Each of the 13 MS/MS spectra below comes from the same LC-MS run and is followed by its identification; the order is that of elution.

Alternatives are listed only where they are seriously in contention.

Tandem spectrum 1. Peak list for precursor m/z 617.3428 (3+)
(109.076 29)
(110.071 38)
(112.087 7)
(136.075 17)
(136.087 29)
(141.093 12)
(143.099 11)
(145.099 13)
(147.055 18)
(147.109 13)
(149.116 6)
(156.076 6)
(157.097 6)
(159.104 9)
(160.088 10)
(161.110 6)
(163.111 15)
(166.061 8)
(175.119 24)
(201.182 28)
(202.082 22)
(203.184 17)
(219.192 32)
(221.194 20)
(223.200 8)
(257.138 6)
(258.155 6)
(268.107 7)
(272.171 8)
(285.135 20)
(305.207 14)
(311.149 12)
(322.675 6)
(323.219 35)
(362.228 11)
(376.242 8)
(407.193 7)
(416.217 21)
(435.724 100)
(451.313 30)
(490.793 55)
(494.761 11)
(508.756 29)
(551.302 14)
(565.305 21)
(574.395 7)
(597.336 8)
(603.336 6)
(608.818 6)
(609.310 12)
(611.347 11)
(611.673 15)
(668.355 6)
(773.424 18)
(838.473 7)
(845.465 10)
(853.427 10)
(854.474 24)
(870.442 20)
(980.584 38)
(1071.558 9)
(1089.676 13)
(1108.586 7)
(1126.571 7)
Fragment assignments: y1 175.119, y2 272.171, y4++ 258.155, y5++ 322.675, y7 870.442, y7++ 435.724, b2 574.395, b6 980.584, b6++ 490.793, b4-NH3++ 376.242, p-NH3+++ 611.673, int PPPD 407.193, Imm-R-NH3 112.087
Peptide candidates: {"[iTRAQ8plex]-LRPPPDPEESRPR": 0.99}

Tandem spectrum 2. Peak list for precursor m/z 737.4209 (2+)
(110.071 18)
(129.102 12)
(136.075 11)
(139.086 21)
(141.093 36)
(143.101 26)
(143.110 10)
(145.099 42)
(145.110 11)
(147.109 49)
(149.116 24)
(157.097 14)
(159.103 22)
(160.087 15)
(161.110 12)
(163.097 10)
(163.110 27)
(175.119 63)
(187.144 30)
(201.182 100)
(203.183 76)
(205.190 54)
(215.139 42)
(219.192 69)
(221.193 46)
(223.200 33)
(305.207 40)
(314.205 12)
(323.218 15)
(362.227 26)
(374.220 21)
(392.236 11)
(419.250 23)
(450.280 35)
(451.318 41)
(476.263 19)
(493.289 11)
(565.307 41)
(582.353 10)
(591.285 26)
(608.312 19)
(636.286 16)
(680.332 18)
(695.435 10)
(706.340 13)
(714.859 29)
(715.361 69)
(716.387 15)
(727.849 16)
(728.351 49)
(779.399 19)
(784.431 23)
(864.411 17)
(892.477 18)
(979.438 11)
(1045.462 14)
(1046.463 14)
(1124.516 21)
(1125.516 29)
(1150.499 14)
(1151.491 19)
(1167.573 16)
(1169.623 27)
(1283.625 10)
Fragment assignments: y1 451.318, y2 582.353, y3 695.435, b1 419.250, b3 680.332, b4 779.399, b5 892.477, tag ion 305.207
Peptide candidates: {"[iTRAQ8plex]-NC[Carbamidomethyl]TVIMK[iTRAQ8plex]": 0.90}

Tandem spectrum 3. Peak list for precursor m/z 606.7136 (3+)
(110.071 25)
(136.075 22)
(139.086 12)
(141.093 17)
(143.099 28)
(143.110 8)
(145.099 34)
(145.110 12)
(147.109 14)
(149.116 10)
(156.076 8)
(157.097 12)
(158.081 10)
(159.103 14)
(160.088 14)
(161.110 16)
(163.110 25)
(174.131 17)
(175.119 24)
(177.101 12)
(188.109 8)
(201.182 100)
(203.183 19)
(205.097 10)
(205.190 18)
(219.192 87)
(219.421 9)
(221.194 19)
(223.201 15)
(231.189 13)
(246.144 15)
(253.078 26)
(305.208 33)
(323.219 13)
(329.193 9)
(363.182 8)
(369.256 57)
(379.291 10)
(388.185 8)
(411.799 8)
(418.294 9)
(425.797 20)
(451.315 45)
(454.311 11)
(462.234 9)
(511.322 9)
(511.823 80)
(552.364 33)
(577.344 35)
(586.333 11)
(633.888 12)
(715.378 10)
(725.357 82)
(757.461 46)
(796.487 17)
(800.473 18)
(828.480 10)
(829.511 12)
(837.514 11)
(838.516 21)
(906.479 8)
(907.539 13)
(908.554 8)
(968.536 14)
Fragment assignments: y1 451.315, y2 552.364, y4 796.487, y6 968.536, b1++ 369.256, b2++ 425.797, b3++ 454.311, b4++ 511.823, b5++ 577.344, b6++ 633.888
Peptide candidates: {"[iTRAQ8plex]-K[iTRAQ8plex]IGDMITK[iTRAQ8plex]": 0.99}

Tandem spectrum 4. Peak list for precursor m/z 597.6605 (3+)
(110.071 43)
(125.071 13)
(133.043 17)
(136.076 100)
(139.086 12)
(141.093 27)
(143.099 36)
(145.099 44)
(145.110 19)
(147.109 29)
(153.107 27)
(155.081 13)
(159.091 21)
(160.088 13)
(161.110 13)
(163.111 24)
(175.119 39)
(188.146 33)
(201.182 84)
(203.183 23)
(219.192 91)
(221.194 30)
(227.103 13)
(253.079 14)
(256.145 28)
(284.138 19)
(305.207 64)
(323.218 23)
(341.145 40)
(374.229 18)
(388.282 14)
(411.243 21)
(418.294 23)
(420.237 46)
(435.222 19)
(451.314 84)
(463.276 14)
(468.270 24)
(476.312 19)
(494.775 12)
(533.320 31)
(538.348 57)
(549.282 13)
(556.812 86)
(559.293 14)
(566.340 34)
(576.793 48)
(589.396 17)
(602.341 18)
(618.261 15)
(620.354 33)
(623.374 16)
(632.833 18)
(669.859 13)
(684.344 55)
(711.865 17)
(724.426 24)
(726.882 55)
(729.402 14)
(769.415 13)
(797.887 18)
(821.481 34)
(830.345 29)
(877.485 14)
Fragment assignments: y1 451.314, y2 566.340, y3 729.402, b1 418.294, b2 533.320, b3 620.354, b6 877.485, b3-H2O 602.341, Imm-Y 136.076, tag ion 305.207
Peptide candidates: {"[iTRAQ8plex]-LDSLSGANYDK[iTRAQ8plex]": 0.99}

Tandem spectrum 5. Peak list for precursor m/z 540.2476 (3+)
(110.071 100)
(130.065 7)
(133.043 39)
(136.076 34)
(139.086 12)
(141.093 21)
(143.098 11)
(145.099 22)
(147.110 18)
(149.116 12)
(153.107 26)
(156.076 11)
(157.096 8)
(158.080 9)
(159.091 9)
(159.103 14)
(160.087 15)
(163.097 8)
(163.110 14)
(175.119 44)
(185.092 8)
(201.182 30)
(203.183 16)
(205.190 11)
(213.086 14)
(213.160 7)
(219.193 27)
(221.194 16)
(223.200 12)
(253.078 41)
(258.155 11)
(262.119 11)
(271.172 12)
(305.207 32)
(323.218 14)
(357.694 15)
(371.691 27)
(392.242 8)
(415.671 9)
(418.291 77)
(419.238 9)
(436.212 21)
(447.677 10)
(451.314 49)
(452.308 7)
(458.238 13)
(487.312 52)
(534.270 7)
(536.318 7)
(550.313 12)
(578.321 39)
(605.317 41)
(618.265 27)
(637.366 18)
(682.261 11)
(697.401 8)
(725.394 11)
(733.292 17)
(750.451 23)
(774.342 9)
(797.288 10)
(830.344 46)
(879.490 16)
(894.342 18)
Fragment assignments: y1 175.119, y5 682.261, y6 797.288, y7 894.342, y7++ 447.677, b1 418.291, b2 578.321, b3 725.394, y2-CH4SO 258.155, y5-CH4SO 618.265, y6-CH4SO 733.292, y7-CH4SO 830.344, a3 697.401, Imm-C(cam) 133.043
Peptide candidates: {"[iTRAQ8plex]-LC[Carbamidomethyl]FPDC[Carbamidomethyl]AEM[Oxidation]R": 0.99}

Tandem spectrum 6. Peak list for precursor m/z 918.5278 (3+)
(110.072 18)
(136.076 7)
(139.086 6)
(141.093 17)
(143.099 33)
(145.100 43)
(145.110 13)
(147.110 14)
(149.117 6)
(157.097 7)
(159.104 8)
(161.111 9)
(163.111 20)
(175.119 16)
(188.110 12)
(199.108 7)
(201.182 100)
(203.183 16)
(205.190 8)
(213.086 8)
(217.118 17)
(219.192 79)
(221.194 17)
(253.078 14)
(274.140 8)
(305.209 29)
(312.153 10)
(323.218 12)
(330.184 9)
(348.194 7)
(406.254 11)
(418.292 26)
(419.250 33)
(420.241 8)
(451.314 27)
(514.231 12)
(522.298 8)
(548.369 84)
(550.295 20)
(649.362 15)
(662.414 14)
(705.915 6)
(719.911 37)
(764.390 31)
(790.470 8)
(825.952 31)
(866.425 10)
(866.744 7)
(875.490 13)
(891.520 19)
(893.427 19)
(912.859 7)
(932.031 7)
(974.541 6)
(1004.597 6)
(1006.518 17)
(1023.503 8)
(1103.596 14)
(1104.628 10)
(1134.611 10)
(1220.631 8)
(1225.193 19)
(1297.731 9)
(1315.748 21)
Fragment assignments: y1 451.314, y2 548.369, y3 662.414, y4 790.470, y5 891.520, y6 1004.597, y9 1315.748, b1 419.250, b2 550.295, b3 649.362, b4 764.390, b5 893.427, b6 1006.518, b7++ 719.911, b9++ 825.952, b10++ 875.490, b11++ 932.031, b14++ 1103.596, y9-H2O 1297.731, a2 522.298, p-NH3+++ 912.859, int PDV 312.153, tag ion 305.209
Peptide candidates: {"[iTRAQ8plex]-NMVDELK[iTRAQ8plex]PDVITQNPK[iTRAQ8plex]": 0.99}

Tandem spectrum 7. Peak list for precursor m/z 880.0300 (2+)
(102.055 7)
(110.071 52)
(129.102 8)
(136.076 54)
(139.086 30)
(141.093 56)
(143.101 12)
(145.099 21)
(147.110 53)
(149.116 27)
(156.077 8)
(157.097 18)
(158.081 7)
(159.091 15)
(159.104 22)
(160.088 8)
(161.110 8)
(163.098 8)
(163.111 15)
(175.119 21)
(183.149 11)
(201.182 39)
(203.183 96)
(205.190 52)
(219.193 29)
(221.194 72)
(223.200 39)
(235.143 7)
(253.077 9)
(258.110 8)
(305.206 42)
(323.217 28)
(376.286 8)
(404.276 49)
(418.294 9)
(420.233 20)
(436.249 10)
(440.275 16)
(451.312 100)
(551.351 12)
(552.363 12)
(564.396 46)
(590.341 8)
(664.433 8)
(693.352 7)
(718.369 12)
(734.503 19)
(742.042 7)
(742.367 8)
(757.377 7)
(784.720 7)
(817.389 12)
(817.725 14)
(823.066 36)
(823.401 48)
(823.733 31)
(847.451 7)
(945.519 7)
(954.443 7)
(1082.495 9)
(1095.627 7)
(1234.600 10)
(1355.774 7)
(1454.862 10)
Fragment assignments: y1 451.312, y2 552.363, y7 1095.627, y9 1355.774, b1 404.276, b2 551.351, b3 664.433, a1 376.286
Peptide candidates: {"[iTRAQ8plex]-VFLSNTQITK[iTRAQ8plex]": 0.90}

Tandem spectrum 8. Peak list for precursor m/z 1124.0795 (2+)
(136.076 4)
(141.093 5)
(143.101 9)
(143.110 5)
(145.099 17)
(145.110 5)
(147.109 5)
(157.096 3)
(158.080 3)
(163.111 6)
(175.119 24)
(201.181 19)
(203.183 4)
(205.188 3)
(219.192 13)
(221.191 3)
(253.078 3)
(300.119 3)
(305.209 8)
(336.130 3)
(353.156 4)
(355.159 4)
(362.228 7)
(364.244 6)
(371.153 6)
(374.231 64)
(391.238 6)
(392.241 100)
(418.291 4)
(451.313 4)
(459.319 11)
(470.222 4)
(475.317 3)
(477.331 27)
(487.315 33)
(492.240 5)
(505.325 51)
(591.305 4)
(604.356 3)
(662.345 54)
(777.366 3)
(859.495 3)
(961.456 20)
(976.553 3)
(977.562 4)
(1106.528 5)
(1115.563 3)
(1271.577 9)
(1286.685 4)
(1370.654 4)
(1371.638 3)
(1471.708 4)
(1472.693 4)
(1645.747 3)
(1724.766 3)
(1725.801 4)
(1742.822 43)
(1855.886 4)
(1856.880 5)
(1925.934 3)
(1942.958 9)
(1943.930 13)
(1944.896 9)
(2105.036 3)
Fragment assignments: y1 175.119, y4 492.240, y5 591.305, y6 662.345, y7 777.366, y9 961.456, y11 1271.577, y12 1370.654, y13 1471.708, y15 1645.747, y16 1742.822, y17 1855.886, b1 392.241, b2 505.325, b7 976.553, b9 1286.685, y10-H2O 1106.528, y16-NH3 1725.801, b2-H2O 487.315, b6-H2O 859.495, b16-H2O 1925.934, a1 364.244, a2 477.331, p-NH3++ 1115.563, int PSD 300.119, int PSDA 371.153, int PSDAV 470.222, Imm-Y 136.076, tag ion 305.209, b7 13C 977.562, y17 13C 1856.880
Peptide candidates: {"[iTRAQ8plex]-SIPSSTVFYPSDAVSTER": 0.99}

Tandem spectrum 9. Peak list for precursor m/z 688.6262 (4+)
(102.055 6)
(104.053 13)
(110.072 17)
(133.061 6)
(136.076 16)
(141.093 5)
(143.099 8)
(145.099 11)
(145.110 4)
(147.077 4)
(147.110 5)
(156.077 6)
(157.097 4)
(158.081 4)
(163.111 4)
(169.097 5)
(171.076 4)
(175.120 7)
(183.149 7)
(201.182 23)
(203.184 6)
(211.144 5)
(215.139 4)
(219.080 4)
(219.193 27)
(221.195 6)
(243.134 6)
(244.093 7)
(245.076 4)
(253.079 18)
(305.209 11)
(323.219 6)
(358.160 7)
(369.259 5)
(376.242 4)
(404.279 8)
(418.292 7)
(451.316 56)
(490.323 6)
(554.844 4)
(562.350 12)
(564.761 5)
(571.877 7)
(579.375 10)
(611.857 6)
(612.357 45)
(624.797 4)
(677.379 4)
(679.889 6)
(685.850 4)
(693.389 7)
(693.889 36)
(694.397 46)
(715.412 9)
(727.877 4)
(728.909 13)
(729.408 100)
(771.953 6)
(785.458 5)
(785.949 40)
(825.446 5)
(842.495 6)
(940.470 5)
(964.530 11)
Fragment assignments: y1 451.316, y2 579.375, b1++ 369.259, b3++ 490.323, b4++ 554.844, b5++ 612.357, b6++ 693.889, b7++ 729.408, b8++ 785.949, b9++ 842.495, b11++ 964.530, y2-NH3 562.350, int LE-CO 215.139, int LE 243.134, int ED 245.076, int LED 358.160, Imm-E 102.055, Imm-M 104.053, Imm-Y 136.076
Peptide candidates: {"[iTRAQ8plex]-K[iTRAQ8plex]LEEDYALLEDMNQK[iTRAQ8plex]": 0.99}

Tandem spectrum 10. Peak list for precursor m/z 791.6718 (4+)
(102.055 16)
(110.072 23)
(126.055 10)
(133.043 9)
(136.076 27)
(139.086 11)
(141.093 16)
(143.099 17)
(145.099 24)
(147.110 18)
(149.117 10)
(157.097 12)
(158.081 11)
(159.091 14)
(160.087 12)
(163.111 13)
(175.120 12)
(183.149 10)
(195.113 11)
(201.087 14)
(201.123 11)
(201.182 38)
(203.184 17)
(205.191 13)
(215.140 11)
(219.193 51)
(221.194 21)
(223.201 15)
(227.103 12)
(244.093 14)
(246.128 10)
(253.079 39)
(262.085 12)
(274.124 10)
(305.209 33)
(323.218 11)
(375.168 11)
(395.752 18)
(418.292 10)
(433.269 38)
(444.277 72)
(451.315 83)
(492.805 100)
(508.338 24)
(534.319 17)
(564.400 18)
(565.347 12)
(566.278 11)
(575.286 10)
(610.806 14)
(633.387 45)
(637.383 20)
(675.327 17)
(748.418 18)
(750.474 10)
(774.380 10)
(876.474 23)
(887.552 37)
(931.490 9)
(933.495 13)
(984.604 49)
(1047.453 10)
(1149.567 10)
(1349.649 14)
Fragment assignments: y1 451.315, y2 564.400, y4++ 395.752, y5 887.552, y5++ 444.277, y6 984.604, y6++ 492.805, b1 433.269, b2 534.319, b3 633.387, int LTC[Carbamidomethyl] 375.168, Imm-E 102.055, Imm-C(cam) 133.043
Peptide candidates: {"[iTRAQ8plex]-QTVNQGSEAELTC[Carbamidomethyl]IVTGSPPPEIK[iTRAQ8plex]": 0.90}

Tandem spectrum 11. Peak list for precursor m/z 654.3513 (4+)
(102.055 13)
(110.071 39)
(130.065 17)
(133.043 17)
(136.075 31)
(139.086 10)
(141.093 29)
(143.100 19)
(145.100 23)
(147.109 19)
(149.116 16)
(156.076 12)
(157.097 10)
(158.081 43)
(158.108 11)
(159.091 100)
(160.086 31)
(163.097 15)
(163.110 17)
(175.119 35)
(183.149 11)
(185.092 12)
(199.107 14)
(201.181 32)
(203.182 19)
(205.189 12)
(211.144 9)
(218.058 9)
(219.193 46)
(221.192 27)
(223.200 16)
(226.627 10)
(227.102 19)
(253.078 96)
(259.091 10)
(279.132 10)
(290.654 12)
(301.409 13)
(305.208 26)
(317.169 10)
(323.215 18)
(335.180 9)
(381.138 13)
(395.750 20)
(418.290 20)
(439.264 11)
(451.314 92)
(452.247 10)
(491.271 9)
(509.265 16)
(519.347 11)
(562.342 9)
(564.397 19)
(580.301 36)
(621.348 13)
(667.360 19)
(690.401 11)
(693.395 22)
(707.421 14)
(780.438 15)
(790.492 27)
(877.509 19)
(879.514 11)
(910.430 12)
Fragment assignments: y1 451.314, y2 564.397, y4 790.492, y4++ 395.750, y5++ 439.264, b1 452.247, b2 509.265, b3 580.301, b6 910.430, Imm-E 102.055, Imm-C(cam) 133.043, Imm-W 159.091, tag ion 305.208
Peptide candidates: {"[iTRAQ8plex]-M[Oxidation]GAIC[Carbamidomethyl]GLDGSVWAVSPELK[iTRAQ8plex]": 0.99}

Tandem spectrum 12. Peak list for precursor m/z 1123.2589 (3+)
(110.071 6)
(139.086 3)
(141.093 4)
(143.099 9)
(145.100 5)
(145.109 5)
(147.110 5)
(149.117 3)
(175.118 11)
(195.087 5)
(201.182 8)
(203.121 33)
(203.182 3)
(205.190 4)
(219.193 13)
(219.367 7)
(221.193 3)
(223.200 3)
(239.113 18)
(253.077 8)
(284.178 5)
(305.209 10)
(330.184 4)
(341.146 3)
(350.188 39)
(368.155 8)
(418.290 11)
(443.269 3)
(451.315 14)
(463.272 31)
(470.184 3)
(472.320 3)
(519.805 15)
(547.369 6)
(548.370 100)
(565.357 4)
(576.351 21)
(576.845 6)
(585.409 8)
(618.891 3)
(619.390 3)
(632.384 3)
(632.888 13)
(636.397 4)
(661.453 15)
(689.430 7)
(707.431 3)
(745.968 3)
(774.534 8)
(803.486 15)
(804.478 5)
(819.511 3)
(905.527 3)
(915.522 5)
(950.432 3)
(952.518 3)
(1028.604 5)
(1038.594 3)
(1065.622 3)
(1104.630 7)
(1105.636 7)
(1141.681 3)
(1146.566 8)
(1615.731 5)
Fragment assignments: y1 175.118, y8 950.432, y10 1146.566, y14 1615.731, b4 1038.594, b4++ 519.805, b5++ 576.351, b6++ 632.888, b7++ 689.430, b8++ 745.968, b9++ 803.486, tag ion 305.209
Peptide candidates: {"[iTRAQ8plex]-K[iTRAQ8plex]EGDLILLDFPENEPVSLTSEEER": 0.90}

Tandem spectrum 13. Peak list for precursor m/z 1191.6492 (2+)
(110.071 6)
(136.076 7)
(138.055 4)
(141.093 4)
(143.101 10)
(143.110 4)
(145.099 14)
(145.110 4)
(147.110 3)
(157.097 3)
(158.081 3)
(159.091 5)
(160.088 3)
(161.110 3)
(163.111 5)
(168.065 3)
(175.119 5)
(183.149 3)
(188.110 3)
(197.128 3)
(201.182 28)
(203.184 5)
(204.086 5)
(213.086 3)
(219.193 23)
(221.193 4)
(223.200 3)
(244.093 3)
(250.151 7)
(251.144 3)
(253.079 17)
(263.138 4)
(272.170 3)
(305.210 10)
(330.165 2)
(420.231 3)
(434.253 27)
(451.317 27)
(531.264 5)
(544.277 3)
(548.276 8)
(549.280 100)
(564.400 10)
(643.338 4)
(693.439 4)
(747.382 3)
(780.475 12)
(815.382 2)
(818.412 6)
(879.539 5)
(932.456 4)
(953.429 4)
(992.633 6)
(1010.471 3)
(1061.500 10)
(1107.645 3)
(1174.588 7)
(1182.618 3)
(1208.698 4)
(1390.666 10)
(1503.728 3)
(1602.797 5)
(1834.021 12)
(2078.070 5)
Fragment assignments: y1 451.317, y2 564.400, y3 693.439, y4 780.475, y5 879.539, y6 992.633, y7 1107.645, y8 1208.698, y14 1834.021, b1 434.253, b2 549.280, b4 747.382, b5 818.412, b6 932.456, b7 1061.500, b8 1174.588, b10 1390.666, b11 1503.728, b12 1602.797, b2-H2O 531.264, int DP 213.086, int NE 244.093, int ITD 330.165, tag ion 305.210
Peptide candidates: {"[iTRAQ8plex]-EDPTANEITDIVSELK[iTRAQ8plex]": 0.99}

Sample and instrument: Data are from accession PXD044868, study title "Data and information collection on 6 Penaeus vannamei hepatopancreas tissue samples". Source species: Penaeus vannamei. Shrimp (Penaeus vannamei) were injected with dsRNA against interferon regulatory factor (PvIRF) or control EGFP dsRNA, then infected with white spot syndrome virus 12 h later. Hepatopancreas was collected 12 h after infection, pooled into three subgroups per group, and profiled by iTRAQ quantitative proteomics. Experimental condition: material: hepatopancreas; treatment: white spot syndrome virus infection; time: 12 h post infection. Protease for the digest: trypsin. The measurements were made on Q Exactive HF.